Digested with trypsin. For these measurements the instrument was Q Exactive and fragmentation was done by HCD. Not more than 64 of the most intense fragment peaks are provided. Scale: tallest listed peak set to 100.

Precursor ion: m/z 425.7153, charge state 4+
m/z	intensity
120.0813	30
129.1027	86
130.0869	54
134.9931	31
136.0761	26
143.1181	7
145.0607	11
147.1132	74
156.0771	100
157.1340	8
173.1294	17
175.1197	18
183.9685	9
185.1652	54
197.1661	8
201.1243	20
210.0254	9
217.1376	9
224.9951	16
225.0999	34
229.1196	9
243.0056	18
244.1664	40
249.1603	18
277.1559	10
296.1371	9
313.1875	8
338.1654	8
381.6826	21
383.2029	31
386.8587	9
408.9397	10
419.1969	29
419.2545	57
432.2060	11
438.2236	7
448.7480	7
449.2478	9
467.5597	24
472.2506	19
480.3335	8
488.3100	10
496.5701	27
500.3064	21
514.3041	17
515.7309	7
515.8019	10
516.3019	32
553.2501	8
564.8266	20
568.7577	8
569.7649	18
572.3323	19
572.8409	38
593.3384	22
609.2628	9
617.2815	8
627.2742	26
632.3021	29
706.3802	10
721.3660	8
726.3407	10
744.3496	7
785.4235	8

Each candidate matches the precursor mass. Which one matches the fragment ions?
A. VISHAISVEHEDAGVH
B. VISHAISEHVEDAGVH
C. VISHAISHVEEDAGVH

B fits best.

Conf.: 0.99
Peaks accounted for: 156.0771 is y1, 185.1652 is a2, 296.1371 is SHA internal, 383.2029 is y4, 432.2060 is y8^2, 467.5597 is y13^3, 496.5701 is y14^3, 609.2628 is y6-18, 627.2742 is y6, 632.3021 is y12^2, 726.3407 is y7, 744.3496 is y14^2